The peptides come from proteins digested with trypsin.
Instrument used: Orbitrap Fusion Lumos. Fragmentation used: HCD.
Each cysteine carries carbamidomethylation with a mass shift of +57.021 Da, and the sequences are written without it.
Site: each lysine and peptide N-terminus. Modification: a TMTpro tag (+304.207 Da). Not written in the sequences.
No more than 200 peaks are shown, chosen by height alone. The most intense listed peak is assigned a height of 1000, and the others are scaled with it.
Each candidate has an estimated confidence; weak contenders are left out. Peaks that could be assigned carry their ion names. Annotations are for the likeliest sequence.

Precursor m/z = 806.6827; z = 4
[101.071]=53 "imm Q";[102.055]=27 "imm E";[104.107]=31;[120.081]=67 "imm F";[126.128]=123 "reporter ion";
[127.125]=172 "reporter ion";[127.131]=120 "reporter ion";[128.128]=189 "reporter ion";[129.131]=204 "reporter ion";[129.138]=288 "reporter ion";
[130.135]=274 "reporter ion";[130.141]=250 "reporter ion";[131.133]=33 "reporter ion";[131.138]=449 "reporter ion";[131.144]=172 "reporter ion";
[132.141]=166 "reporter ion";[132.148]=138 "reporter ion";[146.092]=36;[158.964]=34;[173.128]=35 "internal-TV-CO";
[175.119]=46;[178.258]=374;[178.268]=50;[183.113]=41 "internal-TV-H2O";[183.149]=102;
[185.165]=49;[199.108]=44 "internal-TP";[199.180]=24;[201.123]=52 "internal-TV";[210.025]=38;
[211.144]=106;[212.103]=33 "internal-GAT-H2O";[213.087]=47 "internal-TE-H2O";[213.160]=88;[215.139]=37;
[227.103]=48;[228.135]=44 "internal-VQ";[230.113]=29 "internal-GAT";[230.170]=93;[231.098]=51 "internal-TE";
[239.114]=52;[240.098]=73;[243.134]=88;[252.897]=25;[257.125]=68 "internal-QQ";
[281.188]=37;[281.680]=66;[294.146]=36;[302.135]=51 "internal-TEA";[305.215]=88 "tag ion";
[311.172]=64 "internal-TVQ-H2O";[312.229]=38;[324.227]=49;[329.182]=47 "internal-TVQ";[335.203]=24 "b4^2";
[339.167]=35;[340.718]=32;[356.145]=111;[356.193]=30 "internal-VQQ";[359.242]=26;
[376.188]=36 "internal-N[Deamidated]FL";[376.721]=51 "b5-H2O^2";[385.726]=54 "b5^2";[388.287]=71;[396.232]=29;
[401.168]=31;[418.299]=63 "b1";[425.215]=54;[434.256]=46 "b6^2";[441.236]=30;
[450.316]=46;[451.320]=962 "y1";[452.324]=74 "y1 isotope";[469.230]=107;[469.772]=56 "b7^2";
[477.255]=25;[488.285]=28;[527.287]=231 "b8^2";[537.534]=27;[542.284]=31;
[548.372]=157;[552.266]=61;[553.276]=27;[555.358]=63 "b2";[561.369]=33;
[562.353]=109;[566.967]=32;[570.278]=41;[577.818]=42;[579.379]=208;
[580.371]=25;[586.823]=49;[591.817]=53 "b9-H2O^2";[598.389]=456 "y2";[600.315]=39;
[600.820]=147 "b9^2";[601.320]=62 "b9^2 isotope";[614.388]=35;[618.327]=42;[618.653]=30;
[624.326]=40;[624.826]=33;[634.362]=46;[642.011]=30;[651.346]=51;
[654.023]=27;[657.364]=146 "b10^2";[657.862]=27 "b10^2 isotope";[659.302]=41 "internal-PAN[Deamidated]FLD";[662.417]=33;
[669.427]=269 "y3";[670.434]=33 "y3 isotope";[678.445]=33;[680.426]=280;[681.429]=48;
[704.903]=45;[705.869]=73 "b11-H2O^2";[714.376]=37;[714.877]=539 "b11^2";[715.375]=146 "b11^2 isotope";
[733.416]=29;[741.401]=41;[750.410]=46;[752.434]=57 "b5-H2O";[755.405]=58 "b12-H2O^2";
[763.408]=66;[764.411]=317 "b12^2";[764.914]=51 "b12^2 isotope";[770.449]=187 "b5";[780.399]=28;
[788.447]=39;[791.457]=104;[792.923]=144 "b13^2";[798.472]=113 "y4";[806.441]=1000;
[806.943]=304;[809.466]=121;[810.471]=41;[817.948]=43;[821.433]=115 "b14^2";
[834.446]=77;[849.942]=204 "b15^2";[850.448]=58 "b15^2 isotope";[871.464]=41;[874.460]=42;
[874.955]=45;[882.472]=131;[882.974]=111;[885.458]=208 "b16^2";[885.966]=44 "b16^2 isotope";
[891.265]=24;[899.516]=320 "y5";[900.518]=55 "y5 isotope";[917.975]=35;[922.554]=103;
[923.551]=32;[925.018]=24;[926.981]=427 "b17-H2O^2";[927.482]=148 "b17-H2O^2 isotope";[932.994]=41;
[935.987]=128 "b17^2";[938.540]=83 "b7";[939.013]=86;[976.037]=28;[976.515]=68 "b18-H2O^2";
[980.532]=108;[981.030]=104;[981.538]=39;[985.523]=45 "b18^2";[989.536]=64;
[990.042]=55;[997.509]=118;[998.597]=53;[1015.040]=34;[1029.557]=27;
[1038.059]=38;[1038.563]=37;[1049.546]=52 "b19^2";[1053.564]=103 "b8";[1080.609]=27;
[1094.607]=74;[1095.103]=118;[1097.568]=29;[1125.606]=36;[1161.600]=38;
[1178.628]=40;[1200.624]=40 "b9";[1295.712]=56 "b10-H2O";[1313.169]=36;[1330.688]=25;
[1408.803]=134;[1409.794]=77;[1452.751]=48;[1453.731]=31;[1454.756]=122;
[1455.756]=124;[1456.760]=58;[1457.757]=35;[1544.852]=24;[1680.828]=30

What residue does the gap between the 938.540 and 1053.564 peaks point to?
Observed 115.024, residue mass 115.027, matched to asparagine (N) with deamidation.

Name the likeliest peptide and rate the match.
* LHGGTPAN[Deamidated]FLDVGGGATVQQVTEAFK	strong